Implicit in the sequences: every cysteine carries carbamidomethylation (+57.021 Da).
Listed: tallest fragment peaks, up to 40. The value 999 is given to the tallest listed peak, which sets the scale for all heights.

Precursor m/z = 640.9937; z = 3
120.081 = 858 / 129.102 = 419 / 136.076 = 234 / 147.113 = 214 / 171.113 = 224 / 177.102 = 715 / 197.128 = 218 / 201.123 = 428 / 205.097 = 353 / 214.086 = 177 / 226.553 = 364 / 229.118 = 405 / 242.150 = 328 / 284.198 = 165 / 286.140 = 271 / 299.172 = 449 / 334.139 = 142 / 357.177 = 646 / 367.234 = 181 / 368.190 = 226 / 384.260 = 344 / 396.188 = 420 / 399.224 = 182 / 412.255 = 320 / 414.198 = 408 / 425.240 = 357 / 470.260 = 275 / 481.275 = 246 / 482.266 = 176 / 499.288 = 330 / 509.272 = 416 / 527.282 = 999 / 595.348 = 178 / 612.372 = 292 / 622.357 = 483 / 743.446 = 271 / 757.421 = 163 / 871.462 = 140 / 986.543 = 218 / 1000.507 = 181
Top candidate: GFEVVEFLENPDREIK
Conf.: high
PTMs: none; Formula: C87H133N21O28; Error: -1.9 ppm; Explained intensity: 29%; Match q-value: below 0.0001; Taxon: Fervidobacterium pennivorans; Termini: one end was not made by the enzyme; Residues the ladder does not order: G1-F2, V4-L8, P11-I15
Peak identities:
120.081 = 858 <immonium F> / 129.102 = 419 <y1-H2O> / 136.076 = 234 <?> / 147.113 = 214 <y1> / 171.113 = 224 <?> / 177.102 = 715 <a2> / 197.128 = 218 <?> / 201.123 = 428 <?> / 205.097 = 353 <b2> / 214.086 = 177 <?> / 226.553 = 364 <?> / 229.118 = 405 <?> / 242.150 = 328 <?> / 284.198 = 165 <?> / 286.140 = 271 <?> / 299.172 = 449 <?> / 334.139 = 142 <b3> / 357.177 = 646 <internal LEN> / 367.234 = 181 <?> / 368.190 = 226 <?> / 384.260 = 344 <?> / 396.188 = 420 <?> / 399.224 = 182 <?> / 412.255 = 320 <?> / 414.198 = 408 <?> / 425.240 = 357 <?> / 470.260 = 275 <?> / 481.275 = 246 <?> / 482.266 = 176 <?> / 499.288 = 330 <?> / 509.272 = 416 <?> / 527.282 = 999 <?> / 595.348 = 178 <?> / 612.372 = 292 <?> / 622.357 = 483 <?> / 743.446 = 271 <?> / 757.421 = 163 <y6> / 871.462 = 140 <y7> / 986.543 = 218 <?> / 1000.507 = 181 <y8>

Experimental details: Taxonomy: Fervidobacterium pennivorans DSM 9078. The sample: strain: DSM 9078; genome: CP003260. Peptides were generated by digestion with trypsin. The peptides were measured on Orbitrap Exploris 480.